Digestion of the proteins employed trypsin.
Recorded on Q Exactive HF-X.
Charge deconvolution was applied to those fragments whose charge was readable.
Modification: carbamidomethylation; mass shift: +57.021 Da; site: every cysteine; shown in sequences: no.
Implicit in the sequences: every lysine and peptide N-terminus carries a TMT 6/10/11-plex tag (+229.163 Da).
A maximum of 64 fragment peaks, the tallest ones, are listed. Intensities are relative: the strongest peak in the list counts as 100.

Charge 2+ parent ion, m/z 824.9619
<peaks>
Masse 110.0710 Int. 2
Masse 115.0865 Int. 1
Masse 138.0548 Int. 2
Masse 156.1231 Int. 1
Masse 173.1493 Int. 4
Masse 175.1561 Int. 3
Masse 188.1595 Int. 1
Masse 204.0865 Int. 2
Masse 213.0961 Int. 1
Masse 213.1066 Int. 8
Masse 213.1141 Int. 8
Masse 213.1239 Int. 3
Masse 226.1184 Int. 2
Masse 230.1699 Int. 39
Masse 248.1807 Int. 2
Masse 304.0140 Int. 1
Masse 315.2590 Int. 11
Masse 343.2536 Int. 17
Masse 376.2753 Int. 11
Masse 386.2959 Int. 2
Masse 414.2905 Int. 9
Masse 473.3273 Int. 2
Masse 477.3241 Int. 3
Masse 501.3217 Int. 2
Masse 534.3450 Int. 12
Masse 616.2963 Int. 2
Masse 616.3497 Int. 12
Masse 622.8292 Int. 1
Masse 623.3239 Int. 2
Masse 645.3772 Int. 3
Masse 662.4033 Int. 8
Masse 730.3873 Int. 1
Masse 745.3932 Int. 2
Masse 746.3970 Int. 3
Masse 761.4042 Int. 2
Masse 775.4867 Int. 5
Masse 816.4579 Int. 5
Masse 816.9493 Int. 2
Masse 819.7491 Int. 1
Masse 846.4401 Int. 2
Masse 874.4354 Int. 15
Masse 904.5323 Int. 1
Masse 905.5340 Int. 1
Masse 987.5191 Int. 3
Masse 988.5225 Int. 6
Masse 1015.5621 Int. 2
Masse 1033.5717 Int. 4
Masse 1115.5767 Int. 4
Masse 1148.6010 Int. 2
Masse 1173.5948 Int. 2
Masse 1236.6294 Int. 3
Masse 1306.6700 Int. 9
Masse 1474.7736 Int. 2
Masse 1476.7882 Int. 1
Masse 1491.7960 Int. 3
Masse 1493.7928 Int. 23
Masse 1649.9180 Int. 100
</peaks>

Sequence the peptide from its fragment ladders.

The neutral mass of the precursor (m/z 824.9619, 2+) is 1647.909 Da.

For the y series, read from the C-terminus and start from water plus a proton (19.018):
y1 376.2753: +357.2575 = K(+229.16)
y2 477.3241: +101.0488 = T
y3 534.3450: +57.0209 = G
y4 662.4033: +128.0583 = Q
y5 775.4867: +113.0834 = L/I
y6 904.5323: +129.0456 = E
y7 1033.5717: +129.0394 = E
y8 1148.6010: +115.0293 = D
y10 1306.6700: +158.0690 = perhaps A + S, or G + T (order unknown)
Gap between the last y ion and the whole peptide (MH+): 342.25 = L/I with the terminal +229.16

b series, read from the N-terminus, starting from a proton (1.007):
b1 343.2536: +342.2463 = L/I with the terminal +229.16
b2 414.2905: +71.0369 = A
b3 501.3217: +87.0312 = S
b4 616.3497: +115.0280 = D
b5 745.3932: +129.0435 = E
b6 874.4354: +129.0422 = E
b7 987.5191: +113.0837 = L/I
b8 1115.5767: +128.0576 = Q
The gap from the last b ion to the whole peptide (MH+, less water) is 515.33, which corresponds to residues left unassigned

IASDEEIQGTK is the matched peptide, and its calculated mass is 1647.909 Da. Caveat: nothing in these steps tells L from I.

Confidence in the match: secure, 99%
What each peak is: whole tag 230.1699, b1 343.2536, b6 874.4354, y3 534.3450, b4 616.3497, a1 315.2590, y1 376.2753, y10 1306.6700, b2 414.2905, y4 662.4033, y5 775.4867, b8 1115.5767, y7 1033.5717, y2 477.3241, b7 987.5191, y4-NH3 645.3772, a6 846.4401, b3 501.3217, y8 1148.6010, a2 386.2959, b5 745.3932, y7-H2O 1015.5621, a3 473.3273, y6 904.5323